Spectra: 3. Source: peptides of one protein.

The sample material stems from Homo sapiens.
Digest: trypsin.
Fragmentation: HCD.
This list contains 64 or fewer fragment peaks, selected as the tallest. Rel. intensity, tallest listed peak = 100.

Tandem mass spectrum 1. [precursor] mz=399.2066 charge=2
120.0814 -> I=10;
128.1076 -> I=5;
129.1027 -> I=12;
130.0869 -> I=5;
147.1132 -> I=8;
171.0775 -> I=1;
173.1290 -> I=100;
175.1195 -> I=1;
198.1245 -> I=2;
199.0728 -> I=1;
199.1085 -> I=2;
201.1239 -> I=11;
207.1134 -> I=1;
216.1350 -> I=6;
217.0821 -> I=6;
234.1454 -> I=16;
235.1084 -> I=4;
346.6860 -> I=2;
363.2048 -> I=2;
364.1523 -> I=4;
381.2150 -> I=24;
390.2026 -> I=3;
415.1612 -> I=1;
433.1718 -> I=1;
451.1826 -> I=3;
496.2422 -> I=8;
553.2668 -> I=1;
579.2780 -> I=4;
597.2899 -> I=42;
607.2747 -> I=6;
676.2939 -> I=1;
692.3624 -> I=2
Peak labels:
mz,ion
147.1132,y1 +K
234.1454,y2 +S
381.2150,y3 +F
496.2422,y4 +N[Deamidated]
597.2899,y5 +T
201.1239,b2 +SL
129.1027,y1-H2O
130.0869,y1-NH3
216.1350,y2-H2O
363.2048,y3-H2O
579.2780,y5-H2O
692.3624,y6-H2O
346.6860,y6-H2O²⁺
173.1290,a2
390.2026,precursor-H2O²⁺
199.0728,int TN[Deamidated]-H2O
207.1134,int FS-CO
217.0821,int TN[Deamidated]
235.1084,int FS
364.1523,int TN[Deamidated]F
451.1826,int TN[Deamidated]FS
120.0814,Imm-F
Proposed sequence: SLTN[Deamidated]FSK
Est. probability: 99%
Other candidates: none in contention

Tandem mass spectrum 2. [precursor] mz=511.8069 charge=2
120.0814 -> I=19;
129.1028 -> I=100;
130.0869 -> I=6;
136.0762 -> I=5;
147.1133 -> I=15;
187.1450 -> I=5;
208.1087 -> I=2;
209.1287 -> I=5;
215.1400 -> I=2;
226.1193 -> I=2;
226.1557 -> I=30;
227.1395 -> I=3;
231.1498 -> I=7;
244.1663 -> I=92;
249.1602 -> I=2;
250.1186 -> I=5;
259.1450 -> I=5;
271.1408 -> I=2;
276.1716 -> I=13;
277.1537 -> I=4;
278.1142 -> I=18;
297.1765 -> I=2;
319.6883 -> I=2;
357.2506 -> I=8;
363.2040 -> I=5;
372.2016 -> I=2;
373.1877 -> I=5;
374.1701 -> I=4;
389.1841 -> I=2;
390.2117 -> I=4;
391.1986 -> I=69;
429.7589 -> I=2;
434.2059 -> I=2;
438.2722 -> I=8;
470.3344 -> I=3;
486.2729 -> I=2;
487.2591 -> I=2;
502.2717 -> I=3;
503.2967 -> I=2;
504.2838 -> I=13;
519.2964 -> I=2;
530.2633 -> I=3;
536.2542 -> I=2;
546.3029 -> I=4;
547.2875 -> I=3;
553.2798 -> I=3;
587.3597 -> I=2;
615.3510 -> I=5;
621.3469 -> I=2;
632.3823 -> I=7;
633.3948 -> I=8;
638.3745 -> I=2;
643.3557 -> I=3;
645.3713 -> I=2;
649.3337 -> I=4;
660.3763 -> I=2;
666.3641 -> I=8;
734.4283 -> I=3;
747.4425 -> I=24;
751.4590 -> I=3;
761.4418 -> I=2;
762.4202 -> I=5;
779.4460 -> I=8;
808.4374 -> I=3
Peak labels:
mz,ion
147.1133,y1 +K
244.1663,y2 +P
357.2506,y3 +I
470.3344,y4 +L
633.3948,y5 +Y
747.4425,y6 +N
438.2722,y7²⁺ +K
276.1716,b2 +FK
390.2117,b3 +N
553.2798,b4 +Y
666.3641,b5 +L
779.4460,b6 +I
129.1028,y1-H2O
130.0869,y1-NH3
226.1557,y2-H2O
227.1395,y2-NH3
429.7589,y7-NH3²⁺
259.1450,b2-NH3
372.2016,b3-H2O
373.1877,b3-NH3
536.2542,b4-NH3
649.3337,b5-NH3
761.4418,b6-H2O
762.4202,b6-NH3
503.2967,precursor-NH3²⁺
249.1602,int YL-CO
250.1186,int NY-CO
277.1537,int YL
278.1142,int NY
391.1986,int NYL
504.2838,int NYLI
519.2964,int KNYL
120.0814,Imm-F
136.0762,Imm-Y
Proposed sequence: FKNYLIPK
Est. probability: 99%
Other candidates: none in contention

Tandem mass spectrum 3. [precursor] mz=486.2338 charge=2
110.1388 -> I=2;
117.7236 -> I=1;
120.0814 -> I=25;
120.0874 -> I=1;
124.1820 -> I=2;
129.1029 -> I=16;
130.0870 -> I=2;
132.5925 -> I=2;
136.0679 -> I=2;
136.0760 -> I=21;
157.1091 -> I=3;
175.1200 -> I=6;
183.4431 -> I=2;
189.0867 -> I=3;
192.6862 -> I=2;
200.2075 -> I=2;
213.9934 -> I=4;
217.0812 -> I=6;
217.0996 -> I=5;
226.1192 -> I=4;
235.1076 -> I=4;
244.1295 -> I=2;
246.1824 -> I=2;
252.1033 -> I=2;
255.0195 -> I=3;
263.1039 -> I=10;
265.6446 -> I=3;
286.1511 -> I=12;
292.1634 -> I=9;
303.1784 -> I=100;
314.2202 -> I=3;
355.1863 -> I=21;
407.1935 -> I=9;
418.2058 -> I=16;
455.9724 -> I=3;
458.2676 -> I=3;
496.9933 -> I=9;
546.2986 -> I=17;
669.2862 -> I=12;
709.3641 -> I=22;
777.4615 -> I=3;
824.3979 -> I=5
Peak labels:
mz,ion
175.1200,y1 +R
303.1784,y2 +Q
418.2058,y3 +D
546.2986,y4 +K
709.3641,y5 +Y
355.1863,y5²⁺
824.3979,y6 +D
263.1039,b2 +FD
669.2862,b5 +YKD
157.1091,y1-H2O
286.1511,y2-NH3
235.1076,a2
244.1295,int KD
407.1935,int DYK
120.0814,Imm-F
136.0760,Imm-Y
Proposed sequence: FDYKDQR
Est. probability: 99%
Other candidates: none in contention

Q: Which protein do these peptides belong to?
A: Cytochrome P450 2C18 (CYP2C18, P33260).

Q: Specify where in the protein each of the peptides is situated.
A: SLTNFSK (53-59), FDYKDQR (187-193), FKNYLIPK (376-383).

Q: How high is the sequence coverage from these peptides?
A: 22/490 residues (4%).